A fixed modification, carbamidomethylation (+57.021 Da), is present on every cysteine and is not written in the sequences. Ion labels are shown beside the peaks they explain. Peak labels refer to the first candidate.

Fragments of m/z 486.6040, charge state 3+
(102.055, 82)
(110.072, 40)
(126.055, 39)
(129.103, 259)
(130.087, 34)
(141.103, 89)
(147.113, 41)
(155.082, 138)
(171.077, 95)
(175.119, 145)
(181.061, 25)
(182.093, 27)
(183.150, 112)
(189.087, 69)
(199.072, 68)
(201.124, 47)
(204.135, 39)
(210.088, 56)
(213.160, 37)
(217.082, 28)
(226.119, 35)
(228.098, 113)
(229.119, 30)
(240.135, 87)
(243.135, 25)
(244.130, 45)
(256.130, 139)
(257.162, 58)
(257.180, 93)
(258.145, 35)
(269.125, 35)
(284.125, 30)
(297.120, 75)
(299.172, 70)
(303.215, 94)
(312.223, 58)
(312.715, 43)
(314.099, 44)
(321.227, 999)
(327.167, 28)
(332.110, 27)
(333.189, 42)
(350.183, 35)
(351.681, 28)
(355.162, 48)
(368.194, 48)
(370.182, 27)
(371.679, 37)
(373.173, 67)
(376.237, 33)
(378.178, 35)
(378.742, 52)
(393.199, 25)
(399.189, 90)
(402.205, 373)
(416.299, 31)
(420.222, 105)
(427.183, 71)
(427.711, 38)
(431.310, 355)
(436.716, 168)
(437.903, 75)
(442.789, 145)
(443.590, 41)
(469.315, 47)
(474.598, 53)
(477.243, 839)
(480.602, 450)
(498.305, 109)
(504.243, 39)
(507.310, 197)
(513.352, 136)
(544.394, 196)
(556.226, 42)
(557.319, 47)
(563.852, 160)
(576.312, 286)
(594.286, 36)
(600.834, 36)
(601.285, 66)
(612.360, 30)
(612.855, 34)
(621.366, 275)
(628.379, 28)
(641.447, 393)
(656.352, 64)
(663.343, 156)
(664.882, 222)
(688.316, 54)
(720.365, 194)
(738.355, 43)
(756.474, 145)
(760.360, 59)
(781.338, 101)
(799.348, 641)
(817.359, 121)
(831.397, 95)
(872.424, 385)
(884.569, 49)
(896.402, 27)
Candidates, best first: no reliable match

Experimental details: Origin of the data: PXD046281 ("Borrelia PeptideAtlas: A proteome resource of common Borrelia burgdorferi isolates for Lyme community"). Sampled organism(s): Borreliella burgdorferi. Sample details: run type: fraction series; strain: B31-5A4; extract: total proteome, high pH reversed-phase fractionation; fraction: fraction 10.